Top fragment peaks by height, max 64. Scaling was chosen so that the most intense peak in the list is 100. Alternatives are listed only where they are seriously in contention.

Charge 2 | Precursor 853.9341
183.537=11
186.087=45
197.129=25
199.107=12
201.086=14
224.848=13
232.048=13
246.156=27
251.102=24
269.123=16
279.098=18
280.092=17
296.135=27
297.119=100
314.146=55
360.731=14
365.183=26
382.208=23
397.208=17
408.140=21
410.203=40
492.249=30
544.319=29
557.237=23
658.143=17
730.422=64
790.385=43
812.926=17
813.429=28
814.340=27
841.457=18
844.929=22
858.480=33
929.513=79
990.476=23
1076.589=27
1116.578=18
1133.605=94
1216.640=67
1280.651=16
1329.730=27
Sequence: QGQIM[Oxidation]GFAQSVNALAR, confident
Chemical formula: C72H119N23O23S
Calculated monoisotopic mass: 1705.8570 Da
Precursor error: -2.0 ppm
Peak identities:
246.156,y2 +AR
544.319,y5 +NAL
730.422,y7 +SV
858.480,y8 +Q
929.513,y9 +A
1076.589,y10 +F
1133.605,y11 +G
1280.651,y12 +M[Oxidation]
186.087,b2 +QG
314.146,b3 +Q
841.457,y8-NH3
1116.578,y11-NH3
1216.640,y12-CH4SO
1329.730,y13-CH4SO
296.135,b3-H2O
297.119,b3-NH3
410.203,b4-NH3
557.237,b5-NH3
844.929,precursor-H2O²⁺

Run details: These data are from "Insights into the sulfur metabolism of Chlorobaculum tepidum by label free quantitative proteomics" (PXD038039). Taxonomy: Chlorobaculum tepidum TLS. Recorded for this sample: material: whole cell lysate; time: 20 hours post incubation. Digestion enzyme: trypsin. The experiment used HCD for fragmentation.